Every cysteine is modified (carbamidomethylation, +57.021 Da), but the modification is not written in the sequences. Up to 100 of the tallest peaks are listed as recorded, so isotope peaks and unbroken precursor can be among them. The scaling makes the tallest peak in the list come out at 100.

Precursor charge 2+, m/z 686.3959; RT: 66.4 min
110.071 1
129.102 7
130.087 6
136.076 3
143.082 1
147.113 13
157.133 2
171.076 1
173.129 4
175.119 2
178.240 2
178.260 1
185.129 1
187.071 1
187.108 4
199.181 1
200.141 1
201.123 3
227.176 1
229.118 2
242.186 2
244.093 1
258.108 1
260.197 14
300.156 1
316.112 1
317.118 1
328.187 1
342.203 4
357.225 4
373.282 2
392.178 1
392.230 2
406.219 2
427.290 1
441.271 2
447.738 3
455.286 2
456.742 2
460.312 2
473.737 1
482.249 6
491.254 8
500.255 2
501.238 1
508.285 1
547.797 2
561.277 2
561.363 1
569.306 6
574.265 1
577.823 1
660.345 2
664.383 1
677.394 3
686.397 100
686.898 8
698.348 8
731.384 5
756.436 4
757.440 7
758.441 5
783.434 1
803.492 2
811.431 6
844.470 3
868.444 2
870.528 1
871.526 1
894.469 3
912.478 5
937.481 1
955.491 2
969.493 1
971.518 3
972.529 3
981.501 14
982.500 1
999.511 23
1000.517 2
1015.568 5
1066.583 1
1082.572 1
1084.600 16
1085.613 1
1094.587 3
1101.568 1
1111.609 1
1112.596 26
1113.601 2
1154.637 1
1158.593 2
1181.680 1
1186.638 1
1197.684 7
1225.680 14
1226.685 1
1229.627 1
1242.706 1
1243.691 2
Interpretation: SIRPDEITSILK
Reliability: high, 99%
Modifications: none
Share of listed intensity explained: 78%
Backbone bonds with an ion: 9 of 11
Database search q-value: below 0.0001
Order taken from the database: S1-I2, P4-D5
Fragment annotation:
y1: 147.113
y2: 260.197
y3: 373.282
y4: 460.312
y5: 561.363
y7: 803.492
y9: 1015.568
y9^2: 508.285
b2: 201.123
b3: 357.225
b5: 569.306
b6: 698.348
b7: 811.431
b7^2: 406.219
b8: 912.478
b8^2: 456.742
b9: 999.511
b9^2: 500.255
b10: 1112.596
b11: 1225.680
y1-18: 129.102
y1-17: 130.087
y2-18: 242.186
y10-17: 1154.637
y10-17^2: 577.823
b8-18: 894.469
b8-18^2: 447.738
b9-18: 981.501
b9-18^2: 491.254
b10-18: 1094.587
b10-18^2: 547.797
a2: 173.129
a7: 783.434
a9: 971.518
a10: 1084.600
a11: 1197.684
precursor-18^2: 677.394
precursor^2: 686.397
internal IL-28: 199.181
internal IL: 227.176
precursor^2+i: 686.898
b9-18+i: 982.500
b9+i: 1000.517
a10+i: 1085.613
b10+i: 1113.601
b11+i: 1226.685
Another precursor seems to contribute: AAAGEQLAVWAER, charge 2, m/z 686.36; its peaks: b2 143.082, y1 175.119, y4 561.277, y5 660.345, y6 731.384, y7 844.470, y8 972.529, y9 1101.568, y10 1158.593, y11 1229.627

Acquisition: The sample derives from Moorella thermoacetica ATCC 39073. Recorded for this sample: strain: ATCC 39073. For digestion, trypsin was used. The instrument was Orbitrap Fusion Lumos, and the fragmentation method was HCD.